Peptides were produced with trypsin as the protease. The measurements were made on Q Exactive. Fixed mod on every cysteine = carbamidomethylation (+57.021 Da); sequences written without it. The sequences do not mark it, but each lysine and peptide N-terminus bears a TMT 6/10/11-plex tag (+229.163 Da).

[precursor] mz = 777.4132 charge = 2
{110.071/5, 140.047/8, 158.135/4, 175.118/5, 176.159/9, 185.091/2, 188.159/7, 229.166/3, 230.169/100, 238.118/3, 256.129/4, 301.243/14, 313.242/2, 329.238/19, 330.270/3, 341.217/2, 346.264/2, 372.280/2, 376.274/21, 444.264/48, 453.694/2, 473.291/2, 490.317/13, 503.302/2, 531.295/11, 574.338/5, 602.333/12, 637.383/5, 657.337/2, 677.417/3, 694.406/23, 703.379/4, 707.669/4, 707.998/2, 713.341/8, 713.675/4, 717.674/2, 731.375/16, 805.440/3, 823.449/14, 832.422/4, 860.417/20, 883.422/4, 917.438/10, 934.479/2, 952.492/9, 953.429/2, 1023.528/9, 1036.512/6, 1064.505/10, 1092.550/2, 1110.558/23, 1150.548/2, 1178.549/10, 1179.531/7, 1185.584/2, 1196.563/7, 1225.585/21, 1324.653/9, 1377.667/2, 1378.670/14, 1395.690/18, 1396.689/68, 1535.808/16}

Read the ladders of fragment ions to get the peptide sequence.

In neutral form, the 2+ precursor at m/z 777.4132 has a mass of 1552.812 Da.

y series (read from the C-terminus; start 19.018, water plus a proton):
y1 376.274: +357.256 = K(+229.16)
y2 490.317: +114.043 = N
y3 637.383: +147.066 = F
y4 694.406: +57.023 = G
y5 823.449: +129.043 = E
y6 952.492: +129.043 = E
y7 1023.528: +71.036 = A
y8 1110.558: +87.030 = S
y9 1225.585: +115.027 = D
The last y ion falls 328.23 short of MH+, which corresponds to V with the terminal +229.16

b series, N-terminal end first, starting from the mass of a proton (1.007):
b1 329.238: +328.231 = V with the terminal +229.16
b2 444.264: +115.026 = D
b3 531.295: +87.031 = S
b4 602.333: +71.038 = A
b5 731.375: +129.042 = E
b6 860.417: +129.042 = E
b7 917.438: +57.021 = G
b8 1064.505: +147.067 = F
b9 1178.549: +114.044 = N
Delta mass, final b ion to full peptide (MH+ minus water): 357.26 = K(+229.16)

Assigned peptide VDSAEEGFNK, theoretical mass 1552.814 Da.

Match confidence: secure, 99%
Annotation: [(376.274, "y1"), (490.317, "y2"), (637.383, "y3"), (694.406, "y4"), (823.449, "y5"), (952.492, "y6"), (1023.528, "y7"), (1110.558, "y8"), (1225.585, "y9"), (329.238, "b1"), (444.264, "b2"), (531.295, "b3"), (602.333, "b4"), (731.375, "b5"), (860.417, "b6"), (917.438, "b7"), (1064.505, "b8"), (1178.549, "b9"), (473.291, "y2-NH3"), (805.440, "y5-H2O"), (934.479, "y6-H2O"), (1092.550, "y8-H2O"), (301.243, "a1"), (503.302, "a3"), (574.338, "a4"), (703.379, "a5"), (832.422, "a6"), (1036.512, "a8"), (1150.548, "a9"), (230.169, "tag ion")]